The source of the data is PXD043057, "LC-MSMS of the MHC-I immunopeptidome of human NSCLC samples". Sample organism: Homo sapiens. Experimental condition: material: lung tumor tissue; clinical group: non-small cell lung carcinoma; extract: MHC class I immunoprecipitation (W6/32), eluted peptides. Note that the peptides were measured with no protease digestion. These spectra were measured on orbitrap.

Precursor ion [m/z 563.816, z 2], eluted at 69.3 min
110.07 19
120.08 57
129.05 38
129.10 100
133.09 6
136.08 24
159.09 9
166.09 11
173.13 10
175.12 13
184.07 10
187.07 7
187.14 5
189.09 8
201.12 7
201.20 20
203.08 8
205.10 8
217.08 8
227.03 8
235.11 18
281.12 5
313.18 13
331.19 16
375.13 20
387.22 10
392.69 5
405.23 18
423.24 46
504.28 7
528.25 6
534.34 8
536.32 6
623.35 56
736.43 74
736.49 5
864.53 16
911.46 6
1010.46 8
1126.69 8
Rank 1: DFKLSITFR, probability 99%
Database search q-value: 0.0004; Taxon: Homo sapiens; Order not fixed by the main ion series: D1-F2, T7-F8
Peak labels: 736.43 = y6+ | 120.08 = imm F | 623.35 = y5+ | 423.24 = y3+ | 235.11 = a2+ | 405.23 = y3-H2O+ | 864.53 = y7+ | 175.12 = y1+ | 173.13 = internal LS-CO | 504.28 = b4+ | 201.12 = internal LS | 536.32 = y4+